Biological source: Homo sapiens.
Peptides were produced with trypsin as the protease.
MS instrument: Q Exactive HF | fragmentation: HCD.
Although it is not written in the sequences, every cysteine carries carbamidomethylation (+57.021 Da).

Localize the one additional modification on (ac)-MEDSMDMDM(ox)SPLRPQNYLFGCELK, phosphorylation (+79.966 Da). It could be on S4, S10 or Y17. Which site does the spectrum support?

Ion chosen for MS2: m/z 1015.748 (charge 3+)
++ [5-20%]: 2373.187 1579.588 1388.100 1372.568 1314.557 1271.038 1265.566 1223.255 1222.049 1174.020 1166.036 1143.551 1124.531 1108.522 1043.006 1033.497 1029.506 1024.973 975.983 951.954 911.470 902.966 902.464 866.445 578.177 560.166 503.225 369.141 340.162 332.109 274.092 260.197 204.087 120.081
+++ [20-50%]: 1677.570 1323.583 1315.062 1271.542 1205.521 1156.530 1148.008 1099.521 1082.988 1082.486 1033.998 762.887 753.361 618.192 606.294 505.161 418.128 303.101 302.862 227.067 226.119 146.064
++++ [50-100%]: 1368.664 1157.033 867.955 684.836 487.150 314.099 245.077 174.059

Site: S10. Peptide: (ac)-MEDSMDMDM(ox)S(ph)PLRPQNYLFGCELK. The observation of b4 at 505.161, y18^2+ at 1148.008 and y19^2+ at 1205.521 is consistent with S10 and inconsistent with S4. What is seen for y11^2+ at 684.836, y14^2+ at 867.955 and y11 at 1368.664 fits S10 and does not fit Y17.

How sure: 99%
Annotation: {"120.081": "imm F", "146.064": "a1", "174.059": "b1", "226.119": "internal PQ", "227.067": "internal ED-18", "245.077": "internal ED", "260.197": "y2", "303.101": "b2", "314.099": "internal EDS-18", "332.109": "internal EDS", "340.162": "internal PQN", "418.128": "b3", "487.150": "b4-18", "503.225": "internal PQNY", "505.161": "b4", "606.294": "y5", "618.192": "b5-18", "684.836": "y11^2+", "753.361": "y6", "762.887": "y12^2+", "866.445": "y7", "867.955": "y14^2+", "902.464": "y15-98^2+", "902.966": "y15-98^2+ isotope", "975.983": "y16-98^2+", "1024.973": "y16^2+", "1029.506": "y8", "1033.497": "y17-98^2+", "1033.998": "y17-98^2+ isotope", "1082.486": "y17^2+", "1082.988": "y17^2+ isotope", "1143.551": "y9", "1148.008": "y18^2+", "1156.530": "y19-98^2+", "1157.033": "y19-98^2+ isotope", "1205.521": "y19^2+", "1222.049": "y20-98^2+", "1265.566": "y21-98^2+", "1271.038": "y20^2+", "1271.542": "y20^2+ isotope", "1314.557": "y21^2+", "1315.062": "y21^2+ isotope", "1368.664": "y11", "1579.588": "b13-98", "1677.570": "b13"}